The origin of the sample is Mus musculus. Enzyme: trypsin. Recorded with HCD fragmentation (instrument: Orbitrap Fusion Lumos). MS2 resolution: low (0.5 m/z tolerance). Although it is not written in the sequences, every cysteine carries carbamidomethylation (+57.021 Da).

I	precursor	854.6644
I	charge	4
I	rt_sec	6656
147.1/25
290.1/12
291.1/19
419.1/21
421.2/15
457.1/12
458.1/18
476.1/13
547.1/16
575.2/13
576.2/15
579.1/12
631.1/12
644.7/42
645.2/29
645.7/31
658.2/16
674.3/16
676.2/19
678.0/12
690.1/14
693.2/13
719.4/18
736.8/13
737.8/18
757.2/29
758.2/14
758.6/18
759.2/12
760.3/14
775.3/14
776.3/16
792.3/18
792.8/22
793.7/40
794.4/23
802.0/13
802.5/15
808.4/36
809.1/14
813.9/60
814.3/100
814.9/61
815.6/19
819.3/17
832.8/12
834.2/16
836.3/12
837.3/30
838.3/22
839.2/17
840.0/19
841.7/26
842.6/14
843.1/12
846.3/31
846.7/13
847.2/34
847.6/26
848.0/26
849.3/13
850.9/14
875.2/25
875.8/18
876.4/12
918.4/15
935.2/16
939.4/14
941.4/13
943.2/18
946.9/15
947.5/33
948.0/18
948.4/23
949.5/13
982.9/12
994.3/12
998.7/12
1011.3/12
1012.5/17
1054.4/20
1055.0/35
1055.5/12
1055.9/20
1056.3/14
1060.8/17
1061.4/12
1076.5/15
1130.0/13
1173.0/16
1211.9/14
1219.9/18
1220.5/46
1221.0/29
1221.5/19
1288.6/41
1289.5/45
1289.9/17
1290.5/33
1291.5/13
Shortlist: {"CEEGVTVTTPSM(ox)SGAGSYLALPALTNTHHELR": "99%"}
Modified residues: oxidation on M12 | Theoretical neutral mass: 3414.6184 Da | Precursor error: +3.0 ppm | Share of listed intensity explained: 22% | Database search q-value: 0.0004 | Neutral mass: 3414.628 Da | Residues whose order the peaks leave open: C1-E2, P10-M12, G14-A15, G16-Y18, L19-L21, P22-N26, T27-R32
Fragment ions:
792.3: y6
1288.6: y11
644.7: y11^2
793.7: y14^2
947.5: y17^2
1011.3: y19^2
1055.0: y20^2
1220.5: y23^2
813.9: y23^3
290.1: b2
419.1: b3
476.1: b4
575.2: b5
676.2: b6
775.3: b7
458.1: b4-18
658.2: b6-18